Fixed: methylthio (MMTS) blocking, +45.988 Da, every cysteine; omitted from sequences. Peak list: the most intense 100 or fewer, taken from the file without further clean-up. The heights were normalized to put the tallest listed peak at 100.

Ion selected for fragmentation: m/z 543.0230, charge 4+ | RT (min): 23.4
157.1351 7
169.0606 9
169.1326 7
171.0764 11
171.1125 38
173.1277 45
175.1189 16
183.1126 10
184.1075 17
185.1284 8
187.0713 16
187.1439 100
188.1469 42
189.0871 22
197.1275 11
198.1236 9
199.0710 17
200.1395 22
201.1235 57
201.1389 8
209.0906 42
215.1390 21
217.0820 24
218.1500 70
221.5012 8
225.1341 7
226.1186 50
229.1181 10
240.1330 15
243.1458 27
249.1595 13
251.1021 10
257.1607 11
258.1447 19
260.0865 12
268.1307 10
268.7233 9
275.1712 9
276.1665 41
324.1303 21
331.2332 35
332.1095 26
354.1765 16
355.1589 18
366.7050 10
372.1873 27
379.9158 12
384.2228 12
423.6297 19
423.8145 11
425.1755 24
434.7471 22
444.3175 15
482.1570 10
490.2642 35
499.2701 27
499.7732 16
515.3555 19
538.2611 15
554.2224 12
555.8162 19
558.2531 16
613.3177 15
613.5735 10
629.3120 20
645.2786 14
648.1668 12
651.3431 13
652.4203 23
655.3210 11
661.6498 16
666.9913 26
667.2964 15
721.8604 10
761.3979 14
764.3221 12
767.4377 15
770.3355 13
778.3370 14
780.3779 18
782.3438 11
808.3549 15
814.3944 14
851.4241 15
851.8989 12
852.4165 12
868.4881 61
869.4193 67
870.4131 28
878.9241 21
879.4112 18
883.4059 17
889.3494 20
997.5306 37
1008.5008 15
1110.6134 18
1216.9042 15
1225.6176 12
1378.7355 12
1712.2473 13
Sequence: AVNKEGESEDLETDHAIIAK
Confidence: 0.99
Modified residues: none; Formula: C91H149N25O36; Precursor mass error: +1.5 ppm; Matched intensity: 36%; Bond coverage: 11 of 19; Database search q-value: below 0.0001; Species: Diaphorina citri; Precursor neutral mass: 2168.063 Da; Residues the ladder does not order: A1-V2, N3-E5, G6-D10, A19-K20
Fragment assignments: {"171.1125": "b(2)", "198.1236": "b(4)-H2O(2+)", "200.1395": "y(2)-H2O", "201.1235": "y(2)-NH3", "218.1500": "y(2)", "257.1607": "a(3)", "268.1307": "b(3)-NH3", "324.1303": "internal-DHA", "331.2332": "y(3)", "332.1095": "internal-SED", "354.1765": "internal-NKE-H2O", "372.1873": "internal-NKE", "384.2228": "y(7)(2+)", "425.1755": "internal-TDHA", "434.7471": "y(8)(2+)", "444.3175": "y(4)", "490.2642": "y(9)-H2O(2+)", "499.2701": "y(9)(2+)", "499.7732": "y(9)(2+) M+1", "515.3555": "y(5)", "555.8162": "y(10)(2+)", "652.4203": "y(6)", "666.9913": "y(18)(3+)", "767.4377": "y(7)", "814.3944": "y(15)(2+)", "868.4881": "y(8)", "997.5306": "y(9)", "1110.6134": "y(10)"}

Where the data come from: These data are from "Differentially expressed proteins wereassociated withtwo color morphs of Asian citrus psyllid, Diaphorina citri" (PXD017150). The sample was prepared from Diaphorina citri. Enzymatic digestion was performed using trypsin. The instrument in this experiment was Q Exactive.